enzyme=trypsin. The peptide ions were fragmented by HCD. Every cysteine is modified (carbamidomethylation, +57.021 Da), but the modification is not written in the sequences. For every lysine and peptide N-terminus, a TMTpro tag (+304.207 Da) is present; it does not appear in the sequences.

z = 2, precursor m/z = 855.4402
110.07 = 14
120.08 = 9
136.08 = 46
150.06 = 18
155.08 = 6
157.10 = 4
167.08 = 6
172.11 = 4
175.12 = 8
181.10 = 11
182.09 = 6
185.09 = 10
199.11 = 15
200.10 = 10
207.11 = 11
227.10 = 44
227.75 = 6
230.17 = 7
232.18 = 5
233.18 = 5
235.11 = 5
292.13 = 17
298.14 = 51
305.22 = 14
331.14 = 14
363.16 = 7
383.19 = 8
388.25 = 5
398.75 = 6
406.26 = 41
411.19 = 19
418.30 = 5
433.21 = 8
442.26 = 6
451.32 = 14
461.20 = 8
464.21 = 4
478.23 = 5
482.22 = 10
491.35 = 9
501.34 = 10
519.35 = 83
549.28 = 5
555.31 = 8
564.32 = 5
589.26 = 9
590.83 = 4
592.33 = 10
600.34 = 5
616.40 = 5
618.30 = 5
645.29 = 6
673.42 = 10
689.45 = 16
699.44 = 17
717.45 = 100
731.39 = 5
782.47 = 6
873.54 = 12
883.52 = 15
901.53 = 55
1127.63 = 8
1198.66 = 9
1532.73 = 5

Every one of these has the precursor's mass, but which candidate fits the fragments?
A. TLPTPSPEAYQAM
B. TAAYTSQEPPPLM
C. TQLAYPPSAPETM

Option A. The b and y ion matches total 8 for A, 2 for B and 2 for C.

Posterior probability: 0.99
Peaks accounted for: Imm-Y 136.08, y(1) 150.06, int(PS-CO) 157.10, int(PS-H2O) 167.08, int(QA-CO) 172.11, int(PT-H2O) 181.10, int(PS) 185.09, int(PT) 199.11, int(QA) 200.10, int(AY-CO) 207.11, int(PE) 227.10, int(AY) 235.11, int(YQ) 292.13, int(PEA) 298.14, cleaved tag 305.22, y(3)-H2O 331.14, int(AYQ) 363.16, int(PTPS) 383.19, b(1) 406.26, int(PSPE) 411.19, int(PEAY) 461.20, int(PSPEA) 482.22, a(2) 491.35, b(2)-H2O 501.34, b(2) 519.35, int(PEAYQ) 589.26, b(3) 616.40, int(PSPEAY) 645.29, a(4) 689.45, b(4)-H2O 699.44, b(4) 717.45, a(6) 873.54, b(6)-H2O 883.52, b(6) 901.53, b(8) 1127.63, b(9) 1198.66